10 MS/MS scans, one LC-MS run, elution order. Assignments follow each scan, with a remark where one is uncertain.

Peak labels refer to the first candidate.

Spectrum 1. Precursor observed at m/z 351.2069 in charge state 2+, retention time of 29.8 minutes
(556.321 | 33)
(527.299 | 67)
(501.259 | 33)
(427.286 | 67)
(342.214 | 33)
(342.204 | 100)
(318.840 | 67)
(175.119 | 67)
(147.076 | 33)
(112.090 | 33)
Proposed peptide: no reliable match

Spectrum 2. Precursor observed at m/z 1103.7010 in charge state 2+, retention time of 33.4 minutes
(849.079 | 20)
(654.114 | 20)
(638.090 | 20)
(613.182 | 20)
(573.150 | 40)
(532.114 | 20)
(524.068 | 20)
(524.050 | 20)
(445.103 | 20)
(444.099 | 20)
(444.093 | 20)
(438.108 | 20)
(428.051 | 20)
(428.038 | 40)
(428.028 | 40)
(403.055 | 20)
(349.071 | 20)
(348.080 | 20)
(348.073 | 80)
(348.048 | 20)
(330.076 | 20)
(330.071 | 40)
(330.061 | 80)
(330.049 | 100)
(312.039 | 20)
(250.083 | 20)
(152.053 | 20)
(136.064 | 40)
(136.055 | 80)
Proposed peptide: no peptide assigned

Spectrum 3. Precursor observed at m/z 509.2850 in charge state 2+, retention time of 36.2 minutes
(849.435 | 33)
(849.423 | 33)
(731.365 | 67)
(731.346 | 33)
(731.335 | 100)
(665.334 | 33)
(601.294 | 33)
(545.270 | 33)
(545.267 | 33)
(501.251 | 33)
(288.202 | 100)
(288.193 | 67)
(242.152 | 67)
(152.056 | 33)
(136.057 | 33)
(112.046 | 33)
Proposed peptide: unassigned

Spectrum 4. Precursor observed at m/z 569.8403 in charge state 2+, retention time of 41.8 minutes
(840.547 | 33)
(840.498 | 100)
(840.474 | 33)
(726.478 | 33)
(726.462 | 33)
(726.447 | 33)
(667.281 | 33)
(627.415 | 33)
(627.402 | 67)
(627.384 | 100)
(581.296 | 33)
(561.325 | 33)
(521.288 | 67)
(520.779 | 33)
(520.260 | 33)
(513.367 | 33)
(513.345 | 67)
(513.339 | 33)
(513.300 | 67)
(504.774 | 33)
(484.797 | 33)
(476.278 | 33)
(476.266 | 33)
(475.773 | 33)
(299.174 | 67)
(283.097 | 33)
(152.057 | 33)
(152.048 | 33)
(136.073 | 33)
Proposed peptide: unassigned

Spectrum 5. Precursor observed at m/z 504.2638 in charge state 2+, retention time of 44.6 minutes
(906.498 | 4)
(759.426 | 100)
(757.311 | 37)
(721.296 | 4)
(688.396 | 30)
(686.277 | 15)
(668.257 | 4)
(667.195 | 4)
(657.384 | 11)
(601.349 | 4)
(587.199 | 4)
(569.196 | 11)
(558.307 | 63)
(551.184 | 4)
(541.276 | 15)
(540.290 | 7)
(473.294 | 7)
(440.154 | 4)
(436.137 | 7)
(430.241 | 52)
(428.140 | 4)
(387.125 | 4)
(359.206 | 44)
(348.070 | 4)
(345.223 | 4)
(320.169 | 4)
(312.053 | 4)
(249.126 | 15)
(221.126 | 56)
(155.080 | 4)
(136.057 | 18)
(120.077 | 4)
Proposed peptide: no reliable match

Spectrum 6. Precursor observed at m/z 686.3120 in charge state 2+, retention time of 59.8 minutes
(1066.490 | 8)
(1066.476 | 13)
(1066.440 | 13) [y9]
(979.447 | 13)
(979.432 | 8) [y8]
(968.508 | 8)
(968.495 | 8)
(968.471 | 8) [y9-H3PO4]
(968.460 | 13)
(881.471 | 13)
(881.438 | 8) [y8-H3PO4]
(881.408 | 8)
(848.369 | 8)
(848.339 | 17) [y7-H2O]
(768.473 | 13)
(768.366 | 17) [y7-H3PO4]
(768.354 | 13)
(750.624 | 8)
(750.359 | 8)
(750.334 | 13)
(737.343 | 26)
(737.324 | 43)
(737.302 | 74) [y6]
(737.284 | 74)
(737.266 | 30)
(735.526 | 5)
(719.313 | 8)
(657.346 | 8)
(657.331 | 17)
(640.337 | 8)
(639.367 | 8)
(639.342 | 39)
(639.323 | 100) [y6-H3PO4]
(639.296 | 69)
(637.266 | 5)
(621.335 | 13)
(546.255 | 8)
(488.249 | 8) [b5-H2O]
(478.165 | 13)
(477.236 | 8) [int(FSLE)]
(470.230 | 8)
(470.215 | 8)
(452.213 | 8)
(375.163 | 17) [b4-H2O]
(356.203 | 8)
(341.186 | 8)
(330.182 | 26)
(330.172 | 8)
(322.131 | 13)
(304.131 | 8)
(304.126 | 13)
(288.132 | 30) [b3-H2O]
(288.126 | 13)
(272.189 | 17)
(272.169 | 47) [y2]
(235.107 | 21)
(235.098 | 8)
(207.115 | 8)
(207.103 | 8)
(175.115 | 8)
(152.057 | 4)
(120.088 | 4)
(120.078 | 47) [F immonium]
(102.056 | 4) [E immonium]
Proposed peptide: ASFSLEPSNS[Phospho]PR
Confidence: 85%
Mods: phosphorylation on S10 | Calculated monoisotopic mass: 1370.5868 Da | Organism: Chlamydomonas reinhardtii

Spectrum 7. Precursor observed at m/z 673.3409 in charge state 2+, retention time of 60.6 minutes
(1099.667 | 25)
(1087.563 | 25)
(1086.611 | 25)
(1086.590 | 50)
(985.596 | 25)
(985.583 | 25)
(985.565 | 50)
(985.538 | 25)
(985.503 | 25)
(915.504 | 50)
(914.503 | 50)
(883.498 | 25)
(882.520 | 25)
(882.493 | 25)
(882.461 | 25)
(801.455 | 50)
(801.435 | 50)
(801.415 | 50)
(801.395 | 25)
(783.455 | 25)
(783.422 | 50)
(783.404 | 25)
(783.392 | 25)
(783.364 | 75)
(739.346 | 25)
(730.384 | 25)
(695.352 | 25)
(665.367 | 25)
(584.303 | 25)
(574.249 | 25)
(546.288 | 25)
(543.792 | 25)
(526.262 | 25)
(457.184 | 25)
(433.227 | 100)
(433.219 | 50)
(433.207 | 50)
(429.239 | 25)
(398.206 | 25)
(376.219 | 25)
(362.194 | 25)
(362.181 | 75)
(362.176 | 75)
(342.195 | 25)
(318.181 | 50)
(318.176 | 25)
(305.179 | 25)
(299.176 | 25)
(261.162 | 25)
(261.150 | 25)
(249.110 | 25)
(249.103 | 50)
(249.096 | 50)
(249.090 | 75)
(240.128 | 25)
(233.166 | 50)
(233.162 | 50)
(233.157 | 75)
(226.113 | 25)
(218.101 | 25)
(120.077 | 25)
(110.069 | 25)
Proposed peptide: unassigned

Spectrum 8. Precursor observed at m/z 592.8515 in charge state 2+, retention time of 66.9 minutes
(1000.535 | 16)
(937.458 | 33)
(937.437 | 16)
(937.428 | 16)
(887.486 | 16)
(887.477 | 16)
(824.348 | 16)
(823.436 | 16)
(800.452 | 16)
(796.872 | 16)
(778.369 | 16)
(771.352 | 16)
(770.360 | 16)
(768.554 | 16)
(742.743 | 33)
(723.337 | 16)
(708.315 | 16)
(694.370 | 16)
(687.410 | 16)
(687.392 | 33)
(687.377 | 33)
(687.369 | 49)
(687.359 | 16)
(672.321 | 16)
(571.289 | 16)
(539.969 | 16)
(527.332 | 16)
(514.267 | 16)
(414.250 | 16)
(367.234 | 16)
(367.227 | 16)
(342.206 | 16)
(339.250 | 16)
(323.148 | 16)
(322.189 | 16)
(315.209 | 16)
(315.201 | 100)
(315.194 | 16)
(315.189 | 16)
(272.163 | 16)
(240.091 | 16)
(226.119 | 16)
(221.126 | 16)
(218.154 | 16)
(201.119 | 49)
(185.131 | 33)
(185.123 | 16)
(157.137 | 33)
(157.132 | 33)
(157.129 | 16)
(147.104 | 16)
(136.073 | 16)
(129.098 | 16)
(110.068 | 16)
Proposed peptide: unknown

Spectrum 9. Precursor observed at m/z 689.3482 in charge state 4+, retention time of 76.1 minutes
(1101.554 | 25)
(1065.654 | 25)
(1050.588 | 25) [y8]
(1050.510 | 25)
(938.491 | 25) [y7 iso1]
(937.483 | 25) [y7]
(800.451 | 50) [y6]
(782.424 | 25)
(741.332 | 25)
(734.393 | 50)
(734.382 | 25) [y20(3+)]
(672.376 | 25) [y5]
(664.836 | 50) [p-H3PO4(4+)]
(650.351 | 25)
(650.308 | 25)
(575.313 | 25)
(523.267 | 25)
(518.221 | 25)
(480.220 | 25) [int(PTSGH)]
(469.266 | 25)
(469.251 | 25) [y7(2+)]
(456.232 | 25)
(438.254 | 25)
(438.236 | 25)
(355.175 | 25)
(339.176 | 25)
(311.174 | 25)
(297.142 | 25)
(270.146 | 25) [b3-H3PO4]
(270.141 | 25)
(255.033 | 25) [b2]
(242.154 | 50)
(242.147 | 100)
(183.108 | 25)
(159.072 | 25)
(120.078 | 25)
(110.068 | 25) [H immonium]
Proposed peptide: SS[Phospho]LSVPTSGHAVSAEDVLHQLQQQR
Confidence: 30%
Could also be: S[Phospho]SLSVPTSGHAVSAEDVLHQLQQQR (confidence 20%); SSLSVPTSGHAVS[Phospho]AEDVLHQLQQQR (confidence 10%); SSLS[Phospho]VPTSGHAVSAEDVLHQLQQQR (confidence 10%)
The site of the modification is ambiguous.

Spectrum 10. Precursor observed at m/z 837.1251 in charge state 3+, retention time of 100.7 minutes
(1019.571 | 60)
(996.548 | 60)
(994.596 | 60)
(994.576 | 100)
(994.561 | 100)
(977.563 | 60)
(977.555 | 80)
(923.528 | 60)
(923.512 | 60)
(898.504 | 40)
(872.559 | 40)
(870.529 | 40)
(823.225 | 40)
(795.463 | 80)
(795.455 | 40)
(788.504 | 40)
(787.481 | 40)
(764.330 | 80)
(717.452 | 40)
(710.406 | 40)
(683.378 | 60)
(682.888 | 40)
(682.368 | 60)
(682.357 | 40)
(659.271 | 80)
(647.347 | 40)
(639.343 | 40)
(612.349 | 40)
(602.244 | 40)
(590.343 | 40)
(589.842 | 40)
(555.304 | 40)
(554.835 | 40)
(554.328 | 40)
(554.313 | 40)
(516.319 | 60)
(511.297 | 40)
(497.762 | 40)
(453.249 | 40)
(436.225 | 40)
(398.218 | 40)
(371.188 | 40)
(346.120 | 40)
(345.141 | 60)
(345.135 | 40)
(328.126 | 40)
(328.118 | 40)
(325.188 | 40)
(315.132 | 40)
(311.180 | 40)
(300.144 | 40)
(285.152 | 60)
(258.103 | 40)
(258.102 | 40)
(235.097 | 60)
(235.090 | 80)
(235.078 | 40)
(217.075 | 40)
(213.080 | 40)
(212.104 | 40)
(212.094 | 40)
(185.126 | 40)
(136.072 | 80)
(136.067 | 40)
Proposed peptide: unassigned

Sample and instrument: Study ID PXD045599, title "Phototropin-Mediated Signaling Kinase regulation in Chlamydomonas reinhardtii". The sample material stems from Chlamydomonas reinhardtii. Enzyme used for proteolysis: trypsin. The data come from TripleTOF 5600.